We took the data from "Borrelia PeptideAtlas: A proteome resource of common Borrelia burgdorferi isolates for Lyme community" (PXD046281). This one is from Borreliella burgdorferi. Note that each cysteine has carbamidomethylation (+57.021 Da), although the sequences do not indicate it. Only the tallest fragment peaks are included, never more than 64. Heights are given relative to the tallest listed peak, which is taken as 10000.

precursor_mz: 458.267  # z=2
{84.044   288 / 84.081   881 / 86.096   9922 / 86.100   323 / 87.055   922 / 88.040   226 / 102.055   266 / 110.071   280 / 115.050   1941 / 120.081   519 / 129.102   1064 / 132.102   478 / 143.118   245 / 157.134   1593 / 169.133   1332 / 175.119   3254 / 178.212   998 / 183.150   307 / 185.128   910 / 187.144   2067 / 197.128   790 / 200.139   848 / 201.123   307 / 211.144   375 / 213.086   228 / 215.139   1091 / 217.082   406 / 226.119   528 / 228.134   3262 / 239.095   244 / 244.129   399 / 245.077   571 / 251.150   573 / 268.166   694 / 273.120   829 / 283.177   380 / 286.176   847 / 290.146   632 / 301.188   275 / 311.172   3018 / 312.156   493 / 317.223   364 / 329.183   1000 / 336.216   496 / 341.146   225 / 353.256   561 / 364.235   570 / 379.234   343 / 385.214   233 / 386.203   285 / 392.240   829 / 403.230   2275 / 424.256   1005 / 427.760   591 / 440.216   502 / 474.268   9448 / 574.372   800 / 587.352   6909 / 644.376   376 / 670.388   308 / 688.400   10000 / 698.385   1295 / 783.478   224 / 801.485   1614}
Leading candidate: NLALTLN(deam)R
Confidence: confident
Other possibilities: nothing close
Mods: deamidation on N7; Calculated mass: 914.5185 Da; Matched intensity: 52%; Bonds covered: 5 of 7; Neutral mass: 914.519 Da
Fragment matches:
| m/z | ion |
|---|---|
| 86.096 | Imm-L/I |
| 87.055 | a1+ |
| 157.134 | int(LA-CO) |
| 175.119 | y1+ |
| 185.128 | int(LA) |
| 187.144 | int(LT-CO) |
| 197.128 | int(LT-H2O) |
| 200.139 | a2+ |
| 215.139 | int(LT) |
| 228.134 | b2+ |
| 244.129 | y4-NH3++ |
| 268.166 | int(ALT-H2O) |
| 273.120 | y2-NH3+ |
| 286.176 | int(ALT) |
| 290.146 | y2+ |
| 385.214 | y3-H2O+ |
| 386.203 | y3-NH3+ |
| 392.240 | y7-H2O++ |
| 403.230 | y3+ |
| 670.388 | y6-H2O+ |
| 688.400 | y6+ |
| 783.478 | y7-H2O+ |
| 801.485 | y7+ |